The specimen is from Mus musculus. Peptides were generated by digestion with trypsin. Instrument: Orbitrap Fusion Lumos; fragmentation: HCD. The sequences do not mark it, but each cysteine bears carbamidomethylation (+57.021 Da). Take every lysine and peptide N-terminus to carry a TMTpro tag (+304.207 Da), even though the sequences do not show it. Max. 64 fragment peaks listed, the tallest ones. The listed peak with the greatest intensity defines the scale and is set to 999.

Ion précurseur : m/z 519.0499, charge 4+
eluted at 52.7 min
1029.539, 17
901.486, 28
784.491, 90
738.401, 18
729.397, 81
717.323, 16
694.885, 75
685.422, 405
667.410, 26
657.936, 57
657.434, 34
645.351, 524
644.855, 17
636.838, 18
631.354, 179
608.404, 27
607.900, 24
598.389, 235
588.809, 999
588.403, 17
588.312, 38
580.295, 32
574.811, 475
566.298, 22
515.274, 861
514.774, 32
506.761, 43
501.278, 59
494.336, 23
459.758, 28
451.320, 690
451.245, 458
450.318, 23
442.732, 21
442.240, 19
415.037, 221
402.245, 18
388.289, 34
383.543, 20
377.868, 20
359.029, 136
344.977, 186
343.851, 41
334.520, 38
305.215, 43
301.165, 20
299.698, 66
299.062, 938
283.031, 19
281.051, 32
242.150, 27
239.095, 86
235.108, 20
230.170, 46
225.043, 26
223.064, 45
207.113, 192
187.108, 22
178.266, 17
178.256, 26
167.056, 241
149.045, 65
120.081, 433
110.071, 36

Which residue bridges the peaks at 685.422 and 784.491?
Between the peaks lies a gap of 99.069, matching valine (V), for which the residue mass is 99.068.

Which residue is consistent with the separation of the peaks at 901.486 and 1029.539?
The residue matching the gap of 128.053 is glutamine (Q), residue mass 128.059.

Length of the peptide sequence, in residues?
Number of residues: 12.

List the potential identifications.
RTHSDQFLVSFK
Confidence: 0.99
Not ruled out: none

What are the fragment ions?
110.071: imm(H) | 120.081: imm(F) | 187.108: int. VS | 207.113: int. SF-CO | 235.108: int. SF | 299.698: y2^2 | 301.165: b5^3 | 305.215: intact tag | 343.851: b6^3 | 442.240: b5-H2O^2 | 442.732: b5-NH3^2 | 451.245: b5^2 | 451.320: y1 | 506.761: b6-NH3^2 | 515.274: b6^2 | 580.295: b7-NH3^2 | 588.809: b7^2 | 598.389: y2 | 636.838: b8-NH3^2 | 645.351: b8^2 | 667.410: y3-H2O | 685.422: y3 | 694.885: b9^2 | 729.397: b10-H2O^2 | 738.401: b10^2 | 784.491: y4 | 901.486: b5 | 1029.539: b6

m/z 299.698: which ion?
m/z 299.698 = y2^2; the last 2 residues (FK), charge 2+.

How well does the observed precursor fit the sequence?
The calculated m/z is 519.0489, so the error is +2.0 ppm.

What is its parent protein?
ATP synthase F(1) complex subunit gamma, mitochondrial (Atp5f1c, Q91VR2), residues 143 to 154.